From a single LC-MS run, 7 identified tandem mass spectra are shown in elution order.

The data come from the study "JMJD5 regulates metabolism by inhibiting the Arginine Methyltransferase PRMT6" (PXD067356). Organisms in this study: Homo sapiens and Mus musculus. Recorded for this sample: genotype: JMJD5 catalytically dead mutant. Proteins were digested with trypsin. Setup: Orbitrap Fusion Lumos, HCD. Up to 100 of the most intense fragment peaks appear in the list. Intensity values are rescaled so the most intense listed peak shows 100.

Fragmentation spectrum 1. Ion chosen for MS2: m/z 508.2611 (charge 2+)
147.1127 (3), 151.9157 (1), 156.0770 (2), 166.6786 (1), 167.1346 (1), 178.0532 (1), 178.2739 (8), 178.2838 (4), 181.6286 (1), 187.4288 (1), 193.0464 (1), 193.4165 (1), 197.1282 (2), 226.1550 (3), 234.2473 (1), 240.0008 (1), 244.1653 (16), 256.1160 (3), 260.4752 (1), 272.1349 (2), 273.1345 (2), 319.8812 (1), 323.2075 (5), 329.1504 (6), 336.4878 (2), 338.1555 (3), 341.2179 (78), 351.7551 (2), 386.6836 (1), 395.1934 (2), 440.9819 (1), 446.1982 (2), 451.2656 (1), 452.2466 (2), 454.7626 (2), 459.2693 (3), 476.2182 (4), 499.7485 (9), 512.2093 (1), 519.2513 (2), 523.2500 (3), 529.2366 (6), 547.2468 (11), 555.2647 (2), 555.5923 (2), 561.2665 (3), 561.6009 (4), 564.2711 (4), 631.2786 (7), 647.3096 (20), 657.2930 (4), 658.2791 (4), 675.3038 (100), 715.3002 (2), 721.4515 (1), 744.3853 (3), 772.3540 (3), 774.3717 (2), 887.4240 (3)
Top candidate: RDSSTQPPK
Confidence in the match: 99%
Identified fragments: 147.1127: y1 | 244.1653: y2 | 341.2179: y3 | 744.3853: y7 | 272.1349: b2 | 446.1982: b4 | 547.2468: b5 | 675.3038: b6 | 338.1555: b6++ | 772.3540: b7 | 386.6836: b7++ | 226.1550: y2-H2O | 323.2075: y3-H2O | 451.2656: y4-H2O | 452.2466: y4-NH3 | 529.2366: b5-H2O | 657.2930: b6-H2O | 658.2791: b6-NH3 | 329.1504: b6-H2O++ | 519.2513: a5 | 647.3096: a6 | 499.7485: precursor-NH3++

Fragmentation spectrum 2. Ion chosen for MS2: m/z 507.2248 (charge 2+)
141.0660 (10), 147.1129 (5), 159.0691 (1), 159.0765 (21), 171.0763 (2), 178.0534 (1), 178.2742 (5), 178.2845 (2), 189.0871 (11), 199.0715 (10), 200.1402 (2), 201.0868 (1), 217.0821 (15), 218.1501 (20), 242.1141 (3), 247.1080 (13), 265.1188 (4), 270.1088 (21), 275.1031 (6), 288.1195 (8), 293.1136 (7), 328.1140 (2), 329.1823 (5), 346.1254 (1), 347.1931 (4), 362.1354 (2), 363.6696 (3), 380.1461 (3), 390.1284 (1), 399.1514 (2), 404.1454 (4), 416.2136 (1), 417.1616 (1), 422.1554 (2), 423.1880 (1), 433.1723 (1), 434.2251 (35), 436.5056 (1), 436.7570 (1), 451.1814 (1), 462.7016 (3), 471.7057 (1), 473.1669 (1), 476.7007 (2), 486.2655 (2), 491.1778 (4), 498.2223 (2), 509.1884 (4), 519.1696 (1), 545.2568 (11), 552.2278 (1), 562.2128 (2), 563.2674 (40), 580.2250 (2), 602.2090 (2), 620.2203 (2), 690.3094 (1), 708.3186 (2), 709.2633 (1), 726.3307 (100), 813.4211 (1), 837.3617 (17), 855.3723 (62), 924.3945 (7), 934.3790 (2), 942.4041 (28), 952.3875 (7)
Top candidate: ASEYESEAK
Confidence in the match: 99%
Identified fragments: 147.1129: y1 | 218.1501: y2 | 347.1931: y3 | 434.2251: y4 | 563.2674: y5 | 726.3307: y6 | 363.6696: y6++ | 855.3723: y7 | 942.4041: y8 | 471.7057: y8++ | 159.0765: b2 | 288.1195: b3 | 451.1814: b4 | 580.2250: b5 | 200.1402: y2-H2O | 329.1823: y3-H2O | 416.2136: y4-H2O | 545.2568: y5-H2O | 708.3186: y6-H2O | 837.3617: y7-H2O | 924.3945: y8-H2O | 462.7016: y8-H2O++ | 141.0660: b2-H2O | 270.1088: b3-H2O | 433.1723: b4-H2O | 562.2128: b5-H2O | 423.1880: a4 | 552.2278: a5 | 498.2223: precursor-H2O++ | 189.0871: SE-CO internal | 199.0715: SE-H2O internal | 201.0868: EA internal | 217.0821: SE internal | 265.1188: EY-CO internal | 275.1031: EY-H2O internal | 293.1136: EY internal | 328.1140: ESE-H2O internal | 346.1254: ESE internal | 362.1354: SEY-H2O internal | 380.1461: SEY internal | 404.1454: EYE-H2O internal | 417.1616: ESEA internal | 422.1554: EYE internal | 509.1884: SEYE internal

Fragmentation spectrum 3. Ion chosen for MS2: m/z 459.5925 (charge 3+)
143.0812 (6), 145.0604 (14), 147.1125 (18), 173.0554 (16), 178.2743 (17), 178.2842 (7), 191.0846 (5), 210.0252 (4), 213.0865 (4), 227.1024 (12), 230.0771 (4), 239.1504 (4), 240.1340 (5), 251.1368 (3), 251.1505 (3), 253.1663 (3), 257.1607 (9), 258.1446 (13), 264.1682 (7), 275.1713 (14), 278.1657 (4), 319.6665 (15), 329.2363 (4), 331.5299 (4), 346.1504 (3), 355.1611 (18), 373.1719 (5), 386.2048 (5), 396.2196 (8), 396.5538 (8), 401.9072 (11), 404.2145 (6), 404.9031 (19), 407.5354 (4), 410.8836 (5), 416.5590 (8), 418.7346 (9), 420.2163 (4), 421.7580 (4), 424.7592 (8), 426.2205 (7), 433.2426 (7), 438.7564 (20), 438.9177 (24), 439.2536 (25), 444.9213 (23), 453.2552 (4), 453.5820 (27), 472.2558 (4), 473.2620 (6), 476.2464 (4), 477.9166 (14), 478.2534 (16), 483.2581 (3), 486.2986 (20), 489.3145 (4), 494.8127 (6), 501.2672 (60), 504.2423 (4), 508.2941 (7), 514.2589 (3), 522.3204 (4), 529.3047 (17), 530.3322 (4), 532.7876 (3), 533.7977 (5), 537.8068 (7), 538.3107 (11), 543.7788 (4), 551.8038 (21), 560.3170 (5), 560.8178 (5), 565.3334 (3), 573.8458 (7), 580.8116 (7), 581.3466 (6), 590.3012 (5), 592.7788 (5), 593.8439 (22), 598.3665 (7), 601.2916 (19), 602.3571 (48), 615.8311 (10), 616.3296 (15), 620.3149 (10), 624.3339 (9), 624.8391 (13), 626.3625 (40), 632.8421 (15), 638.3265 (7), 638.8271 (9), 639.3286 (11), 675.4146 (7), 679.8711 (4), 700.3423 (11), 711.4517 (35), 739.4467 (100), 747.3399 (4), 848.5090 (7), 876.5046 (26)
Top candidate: LRTSPALHPEQK
Confidence in the match: 99%
Identified fragments: 147.1125: y1 | 275.1713: y2 | 404.2145: y3 | 501.2672: y4 | 251.1368: y4++ | 638.3265: y5 | 319.6665: y5++ | 278.1657: b5++ | 626.3625: b6 | 739.4467: b7 | 876.5046: b8 | 438.7564: b8++ | 551.8038: b10++ | 615.8311: b11++ | 257.1607: y2-H2O | 258.1446: y2-NH3 | 386.2048: y3-H2O | 483.2581: y4-H2O | 620.3149: y5-H2O | 253.1663: b2-NH3 | 598.3665: a6 | 711.4517: a7 | 848.5090: a8 | 355.1611: PEQ internal

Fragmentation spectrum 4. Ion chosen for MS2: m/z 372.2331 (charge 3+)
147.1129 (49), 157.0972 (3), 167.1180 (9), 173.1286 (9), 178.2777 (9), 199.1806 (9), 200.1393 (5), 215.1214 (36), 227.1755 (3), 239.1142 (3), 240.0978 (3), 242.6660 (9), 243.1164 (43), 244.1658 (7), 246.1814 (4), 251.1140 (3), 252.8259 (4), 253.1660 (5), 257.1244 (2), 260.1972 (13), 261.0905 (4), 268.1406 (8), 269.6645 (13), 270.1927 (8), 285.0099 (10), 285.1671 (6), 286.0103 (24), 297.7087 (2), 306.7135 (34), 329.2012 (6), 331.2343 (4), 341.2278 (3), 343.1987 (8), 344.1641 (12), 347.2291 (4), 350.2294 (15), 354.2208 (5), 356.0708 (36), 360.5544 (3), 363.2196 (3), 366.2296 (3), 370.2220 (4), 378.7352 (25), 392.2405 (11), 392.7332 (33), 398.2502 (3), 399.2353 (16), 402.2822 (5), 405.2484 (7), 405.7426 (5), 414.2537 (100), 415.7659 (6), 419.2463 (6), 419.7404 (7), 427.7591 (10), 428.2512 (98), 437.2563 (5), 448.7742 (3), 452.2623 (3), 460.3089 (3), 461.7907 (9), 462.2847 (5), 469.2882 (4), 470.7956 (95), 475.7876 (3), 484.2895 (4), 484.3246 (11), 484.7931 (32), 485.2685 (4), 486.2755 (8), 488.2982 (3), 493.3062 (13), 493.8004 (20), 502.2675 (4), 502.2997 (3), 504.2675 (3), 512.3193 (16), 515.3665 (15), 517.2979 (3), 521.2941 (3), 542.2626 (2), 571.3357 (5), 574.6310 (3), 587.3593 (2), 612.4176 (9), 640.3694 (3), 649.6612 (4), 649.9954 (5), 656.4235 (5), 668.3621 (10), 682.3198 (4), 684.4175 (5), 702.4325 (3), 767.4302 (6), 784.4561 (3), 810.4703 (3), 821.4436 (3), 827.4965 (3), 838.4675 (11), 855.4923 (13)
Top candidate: QRPRFVALK
Confidence in the match: 99%
Identified fragments: 147.1129: y1 | 260.1972: y2 | 331.2343: y3 | 415.7659: y7++ | 285.1671: b2 | 269.6645: b4++ | 343.1987: b5++ | 784.4561: b6 | 392.7332: b6++ | 855.4923: b7 | 428.2512: b7++ | 484.7931: b8++ | 268.1406: b2-NH3 | 521.2941: b4-NH3 | 668.3621: b5-NH3 | 767.4302: b6-NH3 | 838.4675: b7-NH3 | 419.2463: b7-H2O++ | 419.7404: b7-NH3++ | 475.7876: b8-H2O++ | 354.2208: a3 | 827.4965: a7 | 366.2296: precursor-H2O+++ | 571.3357: PRFVA internal | 684.4175: PRFVAL internal

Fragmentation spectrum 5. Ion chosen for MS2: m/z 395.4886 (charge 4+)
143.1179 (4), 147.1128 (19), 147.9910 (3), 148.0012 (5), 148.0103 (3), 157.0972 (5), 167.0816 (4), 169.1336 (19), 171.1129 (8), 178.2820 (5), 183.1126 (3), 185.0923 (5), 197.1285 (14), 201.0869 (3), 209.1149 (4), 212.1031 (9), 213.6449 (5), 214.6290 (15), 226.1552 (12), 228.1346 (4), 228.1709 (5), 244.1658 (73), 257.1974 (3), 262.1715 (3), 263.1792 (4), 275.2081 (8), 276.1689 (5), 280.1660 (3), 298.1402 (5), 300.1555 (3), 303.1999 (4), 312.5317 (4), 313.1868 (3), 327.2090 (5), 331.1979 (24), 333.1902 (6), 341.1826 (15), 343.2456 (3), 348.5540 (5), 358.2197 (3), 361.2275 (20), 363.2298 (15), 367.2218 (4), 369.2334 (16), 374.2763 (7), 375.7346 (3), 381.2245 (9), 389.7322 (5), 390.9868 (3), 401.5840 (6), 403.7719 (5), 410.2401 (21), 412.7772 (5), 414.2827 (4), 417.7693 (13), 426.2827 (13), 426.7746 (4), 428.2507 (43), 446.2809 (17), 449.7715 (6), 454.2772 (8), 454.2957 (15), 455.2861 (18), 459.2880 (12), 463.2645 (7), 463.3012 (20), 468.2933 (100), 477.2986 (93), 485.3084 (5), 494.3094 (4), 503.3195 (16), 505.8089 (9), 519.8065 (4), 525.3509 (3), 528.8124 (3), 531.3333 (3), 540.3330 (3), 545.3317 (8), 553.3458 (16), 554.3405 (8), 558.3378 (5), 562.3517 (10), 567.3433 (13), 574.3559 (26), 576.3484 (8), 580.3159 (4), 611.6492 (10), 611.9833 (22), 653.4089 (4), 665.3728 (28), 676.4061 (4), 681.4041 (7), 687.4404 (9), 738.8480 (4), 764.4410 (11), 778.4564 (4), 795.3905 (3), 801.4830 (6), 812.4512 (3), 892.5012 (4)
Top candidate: GAVPRSIPNLAEVKK
Confidence in the match: 90%
Identified fragments: 147.1128: y1 | 275.2081: y2 | 374.2763: y3 | 503.3195: y4 | 574.3559: y5 | 687.4404: y6 | 801.4830: y7 | 449.7715: y8++ | 676.4061: y12++ | 228.1346: b3 | 681.4041: b7 | 778.4564: b8 | 389.7322: b8++ | 892.5012: b9 | 257.1974: y2-H2O | 485.3084: y4-H2O | 653.4089: a7 | 390.9868: precursor-H2O++++

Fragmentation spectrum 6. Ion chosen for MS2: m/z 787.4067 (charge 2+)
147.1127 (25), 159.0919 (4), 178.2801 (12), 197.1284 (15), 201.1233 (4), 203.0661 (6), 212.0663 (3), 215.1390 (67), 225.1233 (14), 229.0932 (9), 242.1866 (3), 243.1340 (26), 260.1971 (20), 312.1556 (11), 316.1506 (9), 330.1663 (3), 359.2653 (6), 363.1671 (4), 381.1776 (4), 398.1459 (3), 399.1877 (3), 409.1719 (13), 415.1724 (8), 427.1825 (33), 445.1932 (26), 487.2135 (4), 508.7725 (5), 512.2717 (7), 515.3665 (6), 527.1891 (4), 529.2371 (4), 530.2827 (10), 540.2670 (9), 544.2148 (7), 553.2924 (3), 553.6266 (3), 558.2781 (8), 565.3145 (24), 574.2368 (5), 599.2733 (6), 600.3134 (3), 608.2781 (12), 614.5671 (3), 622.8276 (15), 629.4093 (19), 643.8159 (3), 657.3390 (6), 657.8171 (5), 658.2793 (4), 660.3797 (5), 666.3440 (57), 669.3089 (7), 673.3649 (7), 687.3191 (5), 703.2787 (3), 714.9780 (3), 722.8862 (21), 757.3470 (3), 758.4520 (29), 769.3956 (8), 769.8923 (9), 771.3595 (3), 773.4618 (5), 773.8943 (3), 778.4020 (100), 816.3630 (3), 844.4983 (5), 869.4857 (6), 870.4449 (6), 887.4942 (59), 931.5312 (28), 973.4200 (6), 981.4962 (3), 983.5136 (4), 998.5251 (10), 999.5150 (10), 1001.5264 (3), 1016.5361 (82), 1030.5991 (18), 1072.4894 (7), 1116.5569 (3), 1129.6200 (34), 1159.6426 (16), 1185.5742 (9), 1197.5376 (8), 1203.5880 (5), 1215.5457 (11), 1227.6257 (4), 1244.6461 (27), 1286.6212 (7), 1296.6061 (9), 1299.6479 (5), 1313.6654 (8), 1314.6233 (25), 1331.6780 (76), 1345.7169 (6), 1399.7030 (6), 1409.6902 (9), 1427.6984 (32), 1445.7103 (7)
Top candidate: ELSDLEEENRVLK
Confidence in the match: 99%
Identified fragments: 147.1127: y1 | 260.1971: y2 | 359.2653: y3 | 515.3665: y4 | 629.4093: y5 | 758.4520: y6 | 887.4942: y7 | 1016.5361: y8 | 508.7725: y8++ | 1129.6200: y9 | 565.3145: y9++ | 1244.6461: y10 | 622.8276: y10++ | 1331.6780: y11 | 666.3440: y11++ | 722.8862: y12++ | 243.1340: b2 | 330.1663: b3 | 445.1932: b4 | 558.2781: b5 | 687.3191: b6 | 816.3630: b7 | 1215.5457: b10 | 608.2781: b10++ | 1314.6233: b11 | 657.8171: b11++ | 1427.6984: b12 | 242.1866: y2-H2O | 869.4857: y7-H2O | 998.5251: y8-H2O | 999.5150: y8-NH3 | 1227.6257: y10-NH3 | 1313.6654: y11-H2O | 657.3390: y11-H2O++ | 225.1233: b2-H2O | 312.1556: b3-H2O | 427.1825: b4-H2O | 540.2670: b5-H2O | 669.3089: b6-H2O | 1197.5376: b10-H2O | 599.2733: b10-H2O++ | 1296.6061: b11-H2O | 1409.6902: b12-H2O | 215.1390: a2 | 530.2827: a5 | 1286.6212: a11 | 1399.7030: a12 | 778.4020: precursor-H2O++ | 201.1233: LS internal | 203.0661: SD internal | 316.1506: LSD internal | 529.2371: EENR internal

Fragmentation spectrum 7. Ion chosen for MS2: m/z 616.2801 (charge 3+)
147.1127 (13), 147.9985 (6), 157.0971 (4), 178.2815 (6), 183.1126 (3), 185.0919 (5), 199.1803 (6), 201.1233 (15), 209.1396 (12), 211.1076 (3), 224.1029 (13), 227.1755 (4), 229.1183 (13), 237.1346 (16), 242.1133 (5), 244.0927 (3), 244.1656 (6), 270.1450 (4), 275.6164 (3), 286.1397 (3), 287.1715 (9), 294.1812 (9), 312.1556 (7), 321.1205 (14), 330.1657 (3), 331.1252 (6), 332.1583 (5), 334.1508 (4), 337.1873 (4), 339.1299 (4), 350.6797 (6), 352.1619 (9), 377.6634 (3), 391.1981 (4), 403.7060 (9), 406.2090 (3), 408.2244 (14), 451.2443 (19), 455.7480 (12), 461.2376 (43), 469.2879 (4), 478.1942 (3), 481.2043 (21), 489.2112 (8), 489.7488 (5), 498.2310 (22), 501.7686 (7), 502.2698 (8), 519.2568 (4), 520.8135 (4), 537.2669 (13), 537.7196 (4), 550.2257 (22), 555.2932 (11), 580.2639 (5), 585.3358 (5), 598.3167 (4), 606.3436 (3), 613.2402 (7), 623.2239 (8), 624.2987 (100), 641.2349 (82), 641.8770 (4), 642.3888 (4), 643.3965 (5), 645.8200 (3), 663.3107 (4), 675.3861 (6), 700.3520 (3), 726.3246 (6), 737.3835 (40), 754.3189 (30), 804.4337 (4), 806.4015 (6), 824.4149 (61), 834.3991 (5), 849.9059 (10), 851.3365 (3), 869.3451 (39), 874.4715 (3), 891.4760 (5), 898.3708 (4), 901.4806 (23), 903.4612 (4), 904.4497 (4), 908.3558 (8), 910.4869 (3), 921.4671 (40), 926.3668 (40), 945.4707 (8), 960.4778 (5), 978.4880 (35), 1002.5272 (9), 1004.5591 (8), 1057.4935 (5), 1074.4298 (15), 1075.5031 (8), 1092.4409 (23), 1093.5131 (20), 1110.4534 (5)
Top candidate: HVDEC(+57.02)LDGPSISENFK
Confidence in the match: 99%
Identified fragments: 147.1127: y1 | 294.1812: y2 | 408.2244: y3 | 537.2669: y4 | 624.2987: y5 | 737.3835: y6 | 824.4149: y7 | 921.4671: y8 | 461.2376: y8++ | 978.4880: y9 | 489.7488: y9++ | 1093.5131: y10 | 237.1346: b2 | 352.1619: b3 | 481.2043: b4 | 641.2349: b5 | 321.1205: b5++ | 754.3189: b6 | 377.6634: b6++ | 869.3451: b7 | 926.3668: b8 | 1110.4534: b10 | 391.1981: y3-NH3 | 519.2568: y4-H2O | 806.4015: y7-H2O | 403.7060: y7-H2O++ | 903.4612: y8-H2O | 904.4497: y8-NH3 | 960.4778: y9-H2O | 1075.5031: y10-H2O | 334.1508: b3-H2O | 623.2239: b5-H2O | 851.3365: b7-H2O | 908.3558: b8-H2O | 1092.4409: b10-H2O | 209.1396: a2 | 613.2402: a5 | 726.3246: a6 | 898.3708: a8 | 157.0971: PS-CO internal | 183.1126: SI-H2O internal | 185.0919: PS internal | 201.1233: SI internal | 224.1029: GPS-H2O internal | 229.1183: LD internal | 242.1133: GPS internal | 244.0927: EN internal | 286.1397: LDG internal | 312.1556: ISE-H2O internal | 330.1657: ISE internal | 331.1252: SEN internal | 478.1942: SENF internal